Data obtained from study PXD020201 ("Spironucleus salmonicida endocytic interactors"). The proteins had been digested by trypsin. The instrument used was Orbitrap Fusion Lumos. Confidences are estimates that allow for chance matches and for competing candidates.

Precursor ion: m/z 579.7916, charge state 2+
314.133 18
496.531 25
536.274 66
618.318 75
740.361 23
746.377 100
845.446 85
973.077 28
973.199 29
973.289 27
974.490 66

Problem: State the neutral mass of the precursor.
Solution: It comes to 1157.569 Da, via (m/z − 1.00728) × 2.

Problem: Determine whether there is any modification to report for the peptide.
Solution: No modifications to list.

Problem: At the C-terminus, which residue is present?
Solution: It is arginine (R).

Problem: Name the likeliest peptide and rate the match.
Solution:
#1 SPEVQVQTDR	near certain, 99%

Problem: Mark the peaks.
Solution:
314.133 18 b3
496.531 25 ?
536.274 66 y9^2
618.318 75 y5
740.361 23 ?
746.377 100 y6
845.446 85 y7
973.077 28 ?
973.199 29 ?
973.289 27 ?
974.490 66 y8

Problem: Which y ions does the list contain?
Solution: y5, y6, y7, y8 and y9.

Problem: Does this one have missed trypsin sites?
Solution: Count: 0.

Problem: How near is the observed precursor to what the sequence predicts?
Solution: m/z calculated: 579.7911. Resulting error: +0.8 ppm.

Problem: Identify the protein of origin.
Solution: ZZ-type domain-containing protein (SS50377_12575, V6LUI3), residues 1492 to 1501.